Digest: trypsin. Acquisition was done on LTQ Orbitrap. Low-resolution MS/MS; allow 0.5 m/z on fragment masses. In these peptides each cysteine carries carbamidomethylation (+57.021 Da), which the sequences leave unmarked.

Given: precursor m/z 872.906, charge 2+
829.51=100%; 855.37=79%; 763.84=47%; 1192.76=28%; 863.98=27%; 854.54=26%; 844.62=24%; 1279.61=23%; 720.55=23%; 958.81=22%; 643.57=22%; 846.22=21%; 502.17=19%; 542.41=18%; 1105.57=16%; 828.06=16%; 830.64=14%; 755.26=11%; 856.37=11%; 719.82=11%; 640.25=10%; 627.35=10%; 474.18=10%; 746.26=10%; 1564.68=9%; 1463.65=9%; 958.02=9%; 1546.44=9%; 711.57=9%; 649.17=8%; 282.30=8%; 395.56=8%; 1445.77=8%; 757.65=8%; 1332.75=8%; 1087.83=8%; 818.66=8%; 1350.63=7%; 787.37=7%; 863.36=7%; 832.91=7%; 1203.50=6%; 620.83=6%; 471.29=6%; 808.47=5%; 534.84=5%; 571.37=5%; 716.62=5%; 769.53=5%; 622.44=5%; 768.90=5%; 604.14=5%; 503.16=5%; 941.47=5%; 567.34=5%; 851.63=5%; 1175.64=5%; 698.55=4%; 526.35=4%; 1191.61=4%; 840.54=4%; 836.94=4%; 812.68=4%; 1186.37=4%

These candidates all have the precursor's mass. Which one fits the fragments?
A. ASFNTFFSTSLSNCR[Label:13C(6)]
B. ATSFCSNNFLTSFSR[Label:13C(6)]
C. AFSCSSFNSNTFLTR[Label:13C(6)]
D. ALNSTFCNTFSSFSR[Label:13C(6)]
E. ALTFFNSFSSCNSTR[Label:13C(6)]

C, which is AFSCSSFNSNTFLTR[Label:13C(6)]. b and y ion matches: 5 for A, 6 for B, 19 for C, 3 for D and 6 for E.

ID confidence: 99%
Assignments: 763.84 -> y13++, 1192.76 -> y10+, 863.98 -> p-H2O++, 844.62 -> y7+, 1279.61 -> y11+, 720.55 -> y12++, 958.81 -> y8+, 643.57 -> y5+, 542.41 -> y4+, 1105.57 -> y9+, 640.25 -> b6+, 1564.68 -> b14+, 1463.65 -> b13+, 711.57 -> y12-H2O++, 282.30 -> y2+, 395.56 -> y3+, 1445.77 -> b13-H2O+, 757.65 -> y6+, 1332.75 -> b12-H2O+, 1350.63 -> b12+, 787.37 -> b7+, 1203.50 -> b11+, 769.53 -> b7-H2O+, 622.44 -> b6-H2O+, 941.47 -> y8-NH3+, 1186.37 -> b11-NH3+